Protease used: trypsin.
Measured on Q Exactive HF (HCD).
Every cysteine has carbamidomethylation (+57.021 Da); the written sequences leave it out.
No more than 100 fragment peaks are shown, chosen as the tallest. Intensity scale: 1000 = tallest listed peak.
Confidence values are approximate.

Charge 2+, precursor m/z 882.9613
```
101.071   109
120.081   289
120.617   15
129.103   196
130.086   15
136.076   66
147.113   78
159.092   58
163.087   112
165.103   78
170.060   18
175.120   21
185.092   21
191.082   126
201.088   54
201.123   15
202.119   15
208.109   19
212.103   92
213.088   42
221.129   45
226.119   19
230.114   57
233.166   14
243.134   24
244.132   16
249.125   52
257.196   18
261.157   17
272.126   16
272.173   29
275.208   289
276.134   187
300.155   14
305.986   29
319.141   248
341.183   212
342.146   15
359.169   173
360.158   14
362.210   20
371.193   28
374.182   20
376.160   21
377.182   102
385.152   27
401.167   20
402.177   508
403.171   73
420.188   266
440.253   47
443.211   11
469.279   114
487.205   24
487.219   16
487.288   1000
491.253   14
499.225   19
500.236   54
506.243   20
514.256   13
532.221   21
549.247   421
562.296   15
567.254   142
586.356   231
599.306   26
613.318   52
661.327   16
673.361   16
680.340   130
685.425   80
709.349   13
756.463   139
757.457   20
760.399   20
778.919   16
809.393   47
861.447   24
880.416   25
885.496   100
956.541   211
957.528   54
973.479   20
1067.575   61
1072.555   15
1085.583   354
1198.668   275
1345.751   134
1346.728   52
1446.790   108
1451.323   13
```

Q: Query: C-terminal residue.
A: K, lysine.

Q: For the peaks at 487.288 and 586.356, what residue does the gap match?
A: Spacing 99.068 -> valine (V), residue mass 99.068.

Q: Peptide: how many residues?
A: Residues: 15.

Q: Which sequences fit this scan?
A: [+43.0058]-FQTFIEAEAVVPDKK (fairly high, 90%)

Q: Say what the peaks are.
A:
  147.113 y1
  275.208 y2
  487.288 y4
  586.356 y5
  685.425 y6
  756.463 y7
  956.541 y9
  1085.583 y10
  1198.668 y11
  1446.790 y13
  191.082 b1
  319.141 b2
  420.188 b3
  567.254 b4
  680.340 b5
  880.416 b7
  129.103 y1-H2O
  130.086 y1-NH3
  257.196 y2-H2O
  469.279 y4-H2O
  1067.575 y10-H2O
  778.919 y14-H2O++
  402.177 b3-H2O
  549.247 b4-H2O
  163.087 a1
  185.092 internal PD-CO
  201.088 internal EA
  202.119 internal QT-CO
  212.103 internal QT-H2O
  213.088 internal PD
  221.129 internal TF-CO
  230.114 internal QT
  243.134 internal IE
  249.125 internal TF
  272.126 internal AEA
  300.155 internal EAV
  341.183 internal PDK
  359.169 internal QTF-H2O
  362.210 internal TFI
  371.193 internal AEAV
  377.182 internal QTF
  401.167 internal EAEA
  440.253 internal VPDK
  443.211 internal IEAE
  491.253 internal TFIE
  101.071 imm Q
  120.081 imm F

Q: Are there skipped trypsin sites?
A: 1, after K14.

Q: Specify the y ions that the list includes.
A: y1, y2, y4, y5, y6, y7, y9, y10, y11 and y13.

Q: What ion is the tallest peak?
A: The peak at m/z 487.288 is assigned to y4, which represents the last 4 residues (PDKK), charge 1+.

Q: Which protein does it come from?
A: Spore coat protein (sipL, Q181G7), residues 19 to 33.